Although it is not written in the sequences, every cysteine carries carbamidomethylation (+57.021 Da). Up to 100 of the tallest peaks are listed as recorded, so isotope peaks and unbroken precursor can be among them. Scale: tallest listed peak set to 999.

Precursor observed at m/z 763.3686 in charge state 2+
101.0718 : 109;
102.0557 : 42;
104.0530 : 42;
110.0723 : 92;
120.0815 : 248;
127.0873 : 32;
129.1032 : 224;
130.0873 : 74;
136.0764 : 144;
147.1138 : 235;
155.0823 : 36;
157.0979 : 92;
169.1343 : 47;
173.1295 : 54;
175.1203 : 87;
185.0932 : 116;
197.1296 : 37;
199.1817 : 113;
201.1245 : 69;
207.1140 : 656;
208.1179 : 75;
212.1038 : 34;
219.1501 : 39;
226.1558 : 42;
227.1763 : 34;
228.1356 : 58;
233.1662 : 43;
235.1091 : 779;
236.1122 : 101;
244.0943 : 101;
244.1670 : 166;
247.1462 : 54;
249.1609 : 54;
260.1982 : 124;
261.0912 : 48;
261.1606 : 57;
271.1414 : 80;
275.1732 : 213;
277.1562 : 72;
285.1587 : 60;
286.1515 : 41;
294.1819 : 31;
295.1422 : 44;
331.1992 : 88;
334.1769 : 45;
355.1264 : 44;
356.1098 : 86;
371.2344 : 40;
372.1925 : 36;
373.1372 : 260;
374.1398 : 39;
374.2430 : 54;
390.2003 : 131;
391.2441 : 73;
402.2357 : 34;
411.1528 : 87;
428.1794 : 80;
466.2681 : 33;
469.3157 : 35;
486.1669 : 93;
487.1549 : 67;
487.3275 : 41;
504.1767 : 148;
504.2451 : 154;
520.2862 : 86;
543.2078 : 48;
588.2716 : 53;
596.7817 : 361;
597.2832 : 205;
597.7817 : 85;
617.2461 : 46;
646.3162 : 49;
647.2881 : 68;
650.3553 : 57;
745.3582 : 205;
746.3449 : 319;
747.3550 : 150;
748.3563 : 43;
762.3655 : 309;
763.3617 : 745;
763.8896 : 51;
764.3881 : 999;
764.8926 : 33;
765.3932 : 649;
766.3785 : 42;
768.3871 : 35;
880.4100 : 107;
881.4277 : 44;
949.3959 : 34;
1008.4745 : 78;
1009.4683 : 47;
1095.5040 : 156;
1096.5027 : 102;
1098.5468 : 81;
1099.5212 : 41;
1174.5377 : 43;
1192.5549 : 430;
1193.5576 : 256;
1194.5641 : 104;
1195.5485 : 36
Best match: SFVPSQDDTFASPK
Probability: 99%
Chemical formula: C68H100N16O24
Precursor mass error: +8.5 ppm
Intensity explained: 49%
Organism: Candida albicans
Precursor neutral mass: 1524.723 Da
Fragment ions:
147.1138	y_1
244.1670	y_2
331.1992	y_3
402.2357	y_4
650.3553	y_6
880.4100	y_8
1008.4745	y_9
1095.5040	y_10
1192.5549	y_11
596.7817	y_11 2+
235.1091	b_2
334.1769	b_3
129.1032	y_1-H2O
130.0873	y_1-NH3
226.1558	y_2-H2O
1174.5377	y_11-H2O
588.2716	y_11-NH3 2+
207.1140	a_2
763.3617	p 2+
157.0979	int(PS-CO)
169.1343	int(VP-CO)
185.0932	int(PS)
197.1296	int(VP)
219.1501	int(FV-CO)
244.0943	int(QD)
247.1462	int(FV)
428.1794	int(PSQD)
543.2078	int(PSQDD)
101.0718	imm(Q)
120.0815	imm(F)
208.1179	a_2 isotope
236.1122	b_2 isotope
597.2832	y_11 2+ isotope
597.7817	y_11 2+ 2nd isotope
1096.5027	y_10 isotope
1193.5576	y_11 isotope
1194.5641	y_11 2nd isotope

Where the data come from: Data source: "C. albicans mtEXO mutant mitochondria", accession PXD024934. Source species: Candida albicans. The sample: material: isolated mitochondria; extract: FASP trypsin digest. Protease used: trypsin. Fragmentation: HCD; instrument: LTQ Orbitrap Elite.